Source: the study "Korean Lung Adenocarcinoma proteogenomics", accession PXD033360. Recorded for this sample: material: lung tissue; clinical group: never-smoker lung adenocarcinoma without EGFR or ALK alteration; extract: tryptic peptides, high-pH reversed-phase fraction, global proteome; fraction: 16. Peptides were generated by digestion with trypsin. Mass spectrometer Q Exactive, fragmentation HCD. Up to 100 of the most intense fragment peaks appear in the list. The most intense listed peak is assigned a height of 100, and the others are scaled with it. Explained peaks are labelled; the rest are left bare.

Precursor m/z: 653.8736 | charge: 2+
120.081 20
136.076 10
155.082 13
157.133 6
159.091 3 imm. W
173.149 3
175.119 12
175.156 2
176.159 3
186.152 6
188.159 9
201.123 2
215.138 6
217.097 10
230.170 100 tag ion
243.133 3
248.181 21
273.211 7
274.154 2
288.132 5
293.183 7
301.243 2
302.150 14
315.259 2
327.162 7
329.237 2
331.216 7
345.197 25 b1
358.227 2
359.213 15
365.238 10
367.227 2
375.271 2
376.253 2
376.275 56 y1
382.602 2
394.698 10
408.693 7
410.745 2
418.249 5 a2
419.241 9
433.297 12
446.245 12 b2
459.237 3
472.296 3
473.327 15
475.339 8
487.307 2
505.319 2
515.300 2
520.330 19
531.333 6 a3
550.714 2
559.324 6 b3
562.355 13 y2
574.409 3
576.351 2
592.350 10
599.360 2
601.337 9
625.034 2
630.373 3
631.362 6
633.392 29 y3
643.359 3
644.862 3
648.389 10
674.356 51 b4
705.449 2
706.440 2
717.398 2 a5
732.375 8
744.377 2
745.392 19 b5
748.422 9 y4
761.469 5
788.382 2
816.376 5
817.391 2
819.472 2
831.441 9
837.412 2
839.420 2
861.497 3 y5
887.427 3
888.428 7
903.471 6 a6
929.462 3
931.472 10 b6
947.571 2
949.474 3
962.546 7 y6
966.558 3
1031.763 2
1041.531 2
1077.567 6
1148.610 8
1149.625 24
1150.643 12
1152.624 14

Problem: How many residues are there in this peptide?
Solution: Number of residues: 7.

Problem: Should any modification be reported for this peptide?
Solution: Yes, the peptide has a TMT 6/10/11-plex tag on the N-terminus and a TMT 6/10/11-plex tag on K7.

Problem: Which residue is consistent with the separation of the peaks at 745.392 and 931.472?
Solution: The observed gap, 186.080, agrees with the residue mass of tryptophan (W), 186.079.

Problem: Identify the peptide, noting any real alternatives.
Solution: (tmt)-DTLDAWK(tmt), 99%

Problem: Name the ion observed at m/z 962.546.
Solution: Identity of m/z 962.546: y6 - the last 6 residues (TLDAWK), charge 1+.

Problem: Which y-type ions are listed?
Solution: y1, y2, y3, y4, y5 and y6.

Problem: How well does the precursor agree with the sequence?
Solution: The expected m/z is 653.8740, making the error -0.6 ppm.